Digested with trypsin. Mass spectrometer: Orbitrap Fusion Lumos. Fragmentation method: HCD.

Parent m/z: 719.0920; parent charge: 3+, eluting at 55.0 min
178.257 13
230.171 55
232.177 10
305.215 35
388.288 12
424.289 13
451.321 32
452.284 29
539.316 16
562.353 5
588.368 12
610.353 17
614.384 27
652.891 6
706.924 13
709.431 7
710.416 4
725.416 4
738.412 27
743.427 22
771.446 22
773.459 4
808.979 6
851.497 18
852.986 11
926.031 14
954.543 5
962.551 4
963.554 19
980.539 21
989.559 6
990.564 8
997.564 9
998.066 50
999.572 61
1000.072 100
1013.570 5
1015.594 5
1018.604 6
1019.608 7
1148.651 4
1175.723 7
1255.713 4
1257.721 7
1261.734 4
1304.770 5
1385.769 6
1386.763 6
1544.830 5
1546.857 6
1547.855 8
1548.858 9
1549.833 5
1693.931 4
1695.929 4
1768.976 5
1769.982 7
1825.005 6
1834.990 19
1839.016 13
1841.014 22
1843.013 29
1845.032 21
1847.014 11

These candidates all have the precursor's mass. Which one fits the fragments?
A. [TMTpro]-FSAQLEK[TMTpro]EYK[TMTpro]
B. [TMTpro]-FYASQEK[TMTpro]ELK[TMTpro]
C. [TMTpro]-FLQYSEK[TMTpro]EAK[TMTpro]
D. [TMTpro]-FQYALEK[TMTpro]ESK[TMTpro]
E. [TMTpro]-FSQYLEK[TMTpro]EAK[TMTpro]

Best fit: A

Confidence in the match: near certain
Fragment matches:
mz,ion
305.22,whole tag
424.29,a1
451.32,y1
452.28,b1
539.32,b2
588.37,y4++
610.35,b3
614.38,y2
652.89,y5++
706.92,b7++
709.43,y6++
710.42,a4
725.42,y3-H2O
738.41,b4
743.43,y3
771.45,b8++
773.46,y7++
808.98,y8++
851.50,b5
980.54,b6
1175.72,y4
1304.77,y5